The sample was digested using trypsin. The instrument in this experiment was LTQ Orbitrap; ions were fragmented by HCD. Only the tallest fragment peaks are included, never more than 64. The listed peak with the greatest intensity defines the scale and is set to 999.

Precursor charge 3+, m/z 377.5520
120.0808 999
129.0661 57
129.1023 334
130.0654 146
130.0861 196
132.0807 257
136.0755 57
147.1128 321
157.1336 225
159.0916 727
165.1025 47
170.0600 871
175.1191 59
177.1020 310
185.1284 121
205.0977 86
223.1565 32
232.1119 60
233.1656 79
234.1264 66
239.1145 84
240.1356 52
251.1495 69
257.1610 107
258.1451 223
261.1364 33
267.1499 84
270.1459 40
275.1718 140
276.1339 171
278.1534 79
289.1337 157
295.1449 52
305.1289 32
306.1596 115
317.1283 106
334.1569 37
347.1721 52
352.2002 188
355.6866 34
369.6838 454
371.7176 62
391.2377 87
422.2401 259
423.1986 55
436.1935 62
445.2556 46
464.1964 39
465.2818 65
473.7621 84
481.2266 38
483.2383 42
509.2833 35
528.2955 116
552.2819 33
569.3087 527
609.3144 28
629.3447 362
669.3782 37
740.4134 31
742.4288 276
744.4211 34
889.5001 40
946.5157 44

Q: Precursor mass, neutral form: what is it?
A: 1129.634 Da; that is (m/z − 1.00728) times 3.

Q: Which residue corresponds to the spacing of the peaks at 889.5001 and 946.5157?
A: Subtraction gives 57.0156, which matches the residue mass of glycine (G) (57.0215).

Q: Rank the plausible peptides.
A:
#1 IAGFITHLMK [99%]

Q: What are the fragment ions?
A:
| m/z | ion |
|---|---|
| 120.0808 | imm(F) |
| 129.1023 | y1-H2O |
| 130.0861 | y1-NH3 |
| 147.1128 | y1 |
| 157.1336 | a2 |
| 185.1284 | b2 |
| 276.1339 | int. AGF |
| 278.1534 | y2 |
| 352.2002 | int. ITH |
| 371.7176 | y6++ |
| 391.2377 | y3 |
| 445.2556 | y7++ |
| 465.2818 | int. ITHL |
| 473.7621 | y8++ |
| 483.2383 | int. THLM |
| 509.2833 | y9++ |
| 528.2955 | y4 |
| 629.3447 | y5 |
| 740.4134 | b7 |
| 742.4288 | y6 |
| 889.5001 | y7 |
| 946.5157 | y8 |

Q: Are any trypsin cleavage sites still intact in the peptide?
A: No missed cleavages.

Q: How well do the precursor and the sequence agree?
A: The m/z calculates to 377.5512, so the error is +2.1 ppm.

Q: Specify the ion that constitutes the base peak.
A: The ion imm(F) gives the peak at m/z 120.0808; it corresponds to the immonium ion of phenylalanine.

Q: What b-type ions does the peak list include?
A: b2 and b7.